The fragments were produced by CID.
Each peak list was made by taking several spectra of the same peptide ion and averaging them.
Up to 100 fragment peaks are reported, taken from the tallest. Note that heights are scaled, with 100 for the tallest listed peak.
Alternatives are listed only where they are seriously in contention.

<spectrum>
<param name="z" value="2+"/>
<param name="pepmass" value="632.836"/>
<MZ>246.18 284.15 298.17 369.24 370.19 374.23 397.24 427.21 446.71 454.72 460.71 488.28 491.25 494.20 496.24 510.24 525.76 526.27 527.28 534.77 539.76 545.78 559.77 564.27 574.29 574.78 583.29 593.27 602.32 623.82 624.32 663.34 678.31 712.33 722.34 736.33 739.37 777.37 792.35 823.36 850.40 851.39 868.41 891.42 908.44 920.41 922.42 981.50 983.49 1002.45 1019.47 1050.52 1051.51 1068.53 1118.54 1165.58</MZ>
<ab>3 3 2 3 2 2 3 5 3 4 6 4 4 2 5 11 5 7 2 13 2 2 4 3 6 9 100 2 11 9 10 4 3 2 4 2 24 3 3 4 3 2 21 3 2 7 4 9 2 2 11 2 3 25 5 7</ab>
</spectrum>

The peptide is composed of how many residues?
A total of 11 residues.

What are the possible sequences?
VPSLEHNNQVK (very high)

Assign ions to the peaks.
m/z 246.18: y(2)+ +VK
m/z 374.23: y(3)+ +Q
m/z 488.28: y(4)+ +N
m/z 602.32: y(5)+ +N
m/z 739.37: y(6)+ +H
m/z 370.19: y(6)++
m/z 868.41: y(7)+ +E
m/z 981.50: y(8)+ +L
m/z 491.25: y(8)++
m/z 1068.53: y(9)+ +S
m/z 534.77: y(9)++
m/z 1165.58: y(10)+ +P
m/z 583.29: y(10)++
m/z 284.15: b(3)+ +VPS
m/z 397.24: b(4)+ +L
m/z 526.27: b(5)+ +E
m/z 663.34: b(6)+ +H
m/z 777.37: b(7)+ +N
m/z 891.42: b(8)+ +N
m/z 1019.47: b(9)+ +Q
m/z 510.24: b(9)++
m/z 1118.54: b(10)+ +V
m/z 559.77: b(10)++
m/z 722.34: y(6)-NH3+
m/z 850.40: y(7)-H2O+
m/z 851.39: y(7)-NH3+
m/z 1050.52: y(9)-H2O+
m/z 1051.51: y(9)-NH3+
m/z 525.76: y(9)-H2O++
m/z 574.29: y(10)-H2O++
m/z 574.78: y(10)-NH3++
m/z 1002.45: b(9)-NH3+
m/z 369.24: a(4)+
m/z 623.82: precursor-H2O++
m/z 624.32: precursor-NH3++
m/z 298.17: int. PSL
m/z 427.21: int. PSLE
m/z 494.20: int. HNNQ
m/z 564.27: int. PSLEH
m/z 678.31: int. PSLEHN
m/z 527.28: b(5)+ isotope

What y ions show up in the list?
y2, y3, y4, y5, y6, y7, y8, y9 and y10.

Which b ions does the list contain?
b3, b4, b5, b6, b7, b8, b9 and b10.

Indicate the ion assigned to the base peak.
mz=583.29; ion=y(10)++; description=the last 10 residues (PSLEHNNQVK), charge 2+